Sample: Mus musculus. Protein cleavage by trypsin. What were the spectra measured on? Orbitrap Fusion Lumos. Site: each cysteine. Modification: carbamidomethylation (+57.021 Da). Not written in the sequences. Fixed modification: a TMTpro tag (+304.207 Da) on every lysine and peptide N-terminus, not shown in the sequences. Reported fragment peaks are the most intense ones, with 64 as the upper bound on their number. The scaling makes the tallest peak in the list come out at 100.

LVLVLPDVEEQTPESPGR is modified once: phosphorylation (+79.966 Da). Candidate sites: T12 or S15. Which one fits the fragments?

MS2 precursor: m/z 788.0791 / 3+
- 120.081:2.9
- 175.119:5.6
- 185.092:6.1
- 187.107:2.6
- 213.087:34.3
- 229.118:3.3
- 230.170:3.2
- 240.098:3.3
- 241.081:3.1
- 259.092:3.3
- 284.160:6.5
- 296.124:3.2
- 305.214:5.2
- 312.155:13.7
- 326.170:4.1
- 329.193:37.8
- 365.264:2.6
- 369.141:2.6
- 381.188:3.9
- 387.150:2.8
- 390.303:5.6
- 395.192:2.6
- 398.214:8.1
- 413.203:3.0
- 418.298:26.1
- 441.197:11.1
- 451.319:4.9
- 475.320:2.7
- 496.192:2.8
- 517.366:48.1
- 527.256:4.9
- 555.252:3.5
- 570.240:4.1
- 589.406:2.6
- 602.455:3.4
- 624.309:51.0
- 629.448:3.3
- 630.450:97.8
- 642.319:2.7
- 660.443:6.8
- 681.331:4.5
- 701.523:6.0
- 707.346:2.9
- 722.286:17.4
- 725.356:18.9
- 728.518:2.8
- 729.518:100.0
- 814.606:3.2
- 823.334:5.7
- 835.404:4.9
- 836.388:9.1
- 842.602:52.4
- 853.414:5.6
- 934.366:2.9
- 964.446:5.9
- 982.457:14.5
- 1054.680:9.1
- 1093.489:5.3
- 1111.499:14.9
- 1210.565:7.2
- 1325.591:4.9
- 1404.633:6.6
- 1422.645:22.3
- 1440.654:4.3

Localization to S15 is in line with y4 at 496.192 and y6 at 722.286; localization to T12 is not. Site: S15. Peptide: LVLVLPDVEEQTPES[Phospho]PGR.

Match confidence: high
Assigned peaks: y1 (175.119), y3 (329.193), y4 (496.192), y6 (722.286), y7 (823.334), b1 (418.298), b2 (517.366), b3 (630.450), b4 (729.518), b5 (842.602), b7 (1054.680), y4-H3PO4 (398.214), y5-H3PO4 (527.256), y6-H3PO4 (624.309), y7-H3PO4 (725.356), y8-H3PO4 (853.414), y8-NH3 (934.366), y9-H3PO4 (982.457), y10-H3PO4 (1111.499), y11-H3PO4 (1210.565), y12-H3PO4 (1325.591), y13-H3PO4 (1422.645), a1 (390.303), a3 (602.455), a4 (701.523), a5 (814.606), int PD-CO (185.092), int PD (213.087), int VE (229.118), int EE-H2O (241.081), int EE (259.092), int PDV (312.155), int LPD (326.170), int EEQ-H2O (369.141), int EEQ (387.150), int PDVE (441.197), int PDVEE (570.240), intact tag (305.214)